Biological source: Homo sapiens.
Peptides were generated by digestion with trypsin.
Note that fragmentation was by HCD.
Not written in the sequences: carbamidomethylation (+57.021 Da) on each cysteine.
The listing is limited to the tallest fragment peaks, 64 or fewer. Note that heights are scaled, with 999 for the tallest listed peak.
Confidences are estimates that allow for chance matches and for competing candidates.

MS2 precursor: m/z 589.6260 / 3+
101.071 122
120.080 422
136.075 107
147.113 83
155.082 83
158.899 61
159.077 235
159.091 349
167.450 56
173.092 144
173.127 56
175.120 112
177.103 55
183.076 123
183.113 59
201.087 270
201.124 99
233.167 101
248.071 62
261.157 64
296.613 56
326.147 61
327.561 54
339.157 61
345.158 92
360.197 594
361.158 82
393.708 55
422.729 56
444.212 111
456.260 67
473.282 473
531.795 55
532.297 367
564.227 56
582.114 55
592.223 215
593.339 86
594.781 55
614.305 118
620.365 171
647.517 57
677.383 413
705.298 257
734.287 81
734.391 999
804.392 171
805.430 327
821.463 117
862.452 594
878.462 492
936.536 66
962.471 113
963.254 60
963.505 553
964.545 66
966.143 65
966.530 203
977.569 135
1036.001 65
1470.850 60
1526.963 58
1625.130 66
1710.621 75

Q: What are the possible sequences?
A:
1. TGWSCLVTGAGGFLGQR [99%]

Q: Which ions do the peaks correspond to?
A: 101.071 -> imm. Q, 120.080 -> imm. F, 159.077 -> b2, 159.091 -> imm. W, 175.120 -> y1, 183.113 -> int. VT-H2O, 201.124 -> int. VT, 248.071 -> int. SC, 345.158 -> b3, 360.197 -> y3, 361.158 -> int. SCL, 456.260 -> y4-NH3, 473.282 -> y4, 531.795 -> y11(2+), 564.227 -> a5, 592.223 -> b5, 677.383 -> y6, 705.298 -> b6, 734.391 -> y7, 805.430 -> y8, 862.452 -> y9, 963.505 -> y10

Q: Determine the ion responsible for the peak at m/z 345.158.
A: At m/z 345.158: b3, corresponding to the first 3 residues (TGW), charge 1+.

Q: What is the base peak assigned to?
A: Identity of m/z 734.391: y7 - the last 7 residues (GGFLGQR), charge 1+.

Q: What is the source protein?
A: 3 beta-hydroxysteroid dehydrogenase/Delta 5-->4-isomerase type 1 (HSD3B1, P14060), residues 2 to 18.

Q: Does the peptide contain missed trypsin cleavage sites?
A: Missed sites: 0.